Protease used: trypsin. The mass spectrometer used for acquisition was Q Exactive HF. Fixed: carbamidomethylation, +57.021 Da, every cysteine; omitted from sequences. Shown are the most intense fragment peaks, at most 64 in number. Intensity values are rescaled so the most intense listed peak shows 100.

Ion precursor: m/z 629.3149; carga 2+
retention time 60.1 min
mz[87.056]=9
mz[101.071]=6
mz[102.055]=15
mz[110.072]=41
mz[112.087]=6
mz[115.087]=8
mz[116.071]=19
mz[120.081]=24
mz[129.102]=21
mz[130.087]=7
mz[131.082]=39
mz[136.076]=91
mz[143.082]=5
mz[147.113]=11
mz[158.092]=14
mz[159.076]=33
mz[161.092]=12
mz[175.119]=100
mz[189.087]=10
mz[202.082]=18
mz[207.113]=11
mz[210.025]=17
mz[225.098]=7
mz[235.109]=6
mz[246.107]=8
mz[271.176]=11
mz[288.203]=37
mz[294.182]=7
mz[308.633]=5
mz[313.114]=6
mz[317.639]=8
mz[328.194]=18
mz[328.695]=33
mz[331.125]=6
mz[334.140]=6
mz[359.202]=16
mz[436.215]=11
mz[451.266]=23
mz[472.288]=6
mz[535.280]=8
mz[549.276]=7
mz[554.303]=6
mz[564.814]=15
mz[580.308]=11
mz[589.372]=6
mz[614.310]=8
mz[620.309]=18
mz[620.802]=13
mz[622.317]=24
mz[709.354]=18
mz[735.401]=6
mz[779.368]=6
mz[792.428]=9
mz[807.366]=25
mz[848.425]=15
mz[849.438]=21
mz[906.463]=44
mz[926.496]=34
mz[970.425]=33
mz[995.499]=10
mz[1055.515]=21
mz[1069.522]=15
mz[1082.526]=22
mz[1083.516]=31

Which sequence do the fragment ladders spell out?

The precursor, m/z 629.3149 with charge state 2+, has neutral mass 1256.615 Da.

y ladder, starting at 19.018 for water plus a proton, read from the C-terminus:
y1 175.119: +156.101 = R
y2 288.203: +113.084 = L/I
y3 451.266: +163.063 = Y
y4 580.308: +129.042 = E
y5 709.354: +129.046 = E
The gap from the last y ion to the whole peptide (MH+) is 548.27, which corresponds to a gap, left open

b-ion ladder, read starting at the N-terminus, from a single proton (1.007):
b2 159.076: +158.069 = maybe A + S, or G + T; order not shown
b3 246.107: +87.031 = S
b5 549.276: +303.169 = maybe F + R; order not shown
b7 807.366: +258.090 = possibly E + E
b8 970.425: +163.059 = Y
b9 1083.516: +113.091 = L/I
Whole peptide (MH+, less water) minus the last b ion: 156.10 = R

Together the steps give [gap 158.069]S[gap 303.169]EEYLR, with each open stretch written as its mass. L is written for L/I.

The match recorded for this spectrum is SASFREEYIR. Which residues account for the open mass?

- SA: calculated 158.069, observed 158.069
- FR: calculated 303.170, observed 303.169
Total: 1256.615 Da calculated, 1256.615 Da from the precursor.

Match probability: 0.99
Interpreted peaks: 175.119 = y1 +R, 288.203 = y2 +I, 451.266 = y3 +Y, 580.308 = y4 +E, 709.354 = y5 +E, 159.076 = b2 +SA, 246.107 = b3 +S, 549.276 = b5 +FR, 807.366 = b7 +EE, 970.425 = b8 +Y, 1083.516 = b9 +I, 158.092 = y1-NH3, 271.176 = y2-NH3, 848.425 = y6-NH3, 995.499 = y7-NH3, 1082.526 = y8-NH3, 131.082 = a2, 779.368 = a7, 1055.515 = a9, 620.309 = parent-H2O 2+, 620.802 = parent-NH3 2+, 207.113 = internal SF-CO, 235.109 = internal SF, 102.055 = imm(E), 112.087 = imm(R-NH3), 120.081 = imm(F), 136.076 = imm(Y)